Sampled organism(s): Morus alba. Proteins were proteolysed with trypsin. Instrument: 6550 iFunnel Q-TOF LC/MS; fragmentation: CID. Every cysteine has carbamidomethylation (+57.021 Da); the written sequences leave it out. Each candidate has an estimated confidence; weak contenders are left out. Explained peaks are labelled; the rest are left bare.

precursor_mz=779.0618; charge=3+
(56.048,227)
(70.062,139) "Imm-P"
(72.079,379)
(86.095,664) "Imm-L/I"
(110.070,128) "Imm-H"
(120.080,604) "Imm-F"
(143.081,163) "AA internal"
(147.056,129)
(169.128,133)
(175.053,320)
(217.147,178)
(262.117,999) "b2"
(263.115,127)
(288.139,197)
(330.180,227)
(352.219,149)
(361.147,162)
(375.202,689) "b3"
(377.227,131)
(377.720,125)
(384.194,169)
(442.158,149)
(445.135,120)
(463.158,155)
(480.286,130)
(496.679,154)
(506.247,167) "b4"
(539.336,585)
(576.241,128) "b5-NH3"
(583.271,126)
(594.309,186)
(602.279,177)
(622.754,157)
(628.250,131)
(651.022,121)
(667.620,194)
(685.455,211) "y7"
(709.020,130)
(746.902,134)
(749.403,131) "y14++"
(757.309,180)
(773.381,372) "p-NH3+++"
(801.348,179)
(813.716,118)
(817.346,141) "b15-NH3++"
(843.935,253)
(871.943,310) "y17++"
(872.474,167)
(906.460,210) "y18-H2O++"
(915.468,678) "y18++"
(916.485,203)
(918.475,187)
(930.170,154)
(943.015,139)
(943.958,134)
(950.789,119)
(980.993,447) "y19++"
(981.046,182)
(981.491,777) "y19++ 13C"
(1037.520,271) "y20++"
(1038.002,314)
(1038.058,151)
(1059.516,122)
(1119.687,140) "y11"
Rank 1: FNIMSGTSMSCPHISGLAALLK (90%)
Mods: only the fixed ones
Precursor mass error: +4.3 ppm
Share of listed intensity explained: 48%
Bond coverage: 7 of 21
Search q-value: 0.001
Source protein: Subtilisin-like protease (L484_027403, W9R6D5)
Observed mass: 2334.164 Da
Stretches of unproven order: F1-N2, G6-S8, M9-C11, P12-S15, G16-K22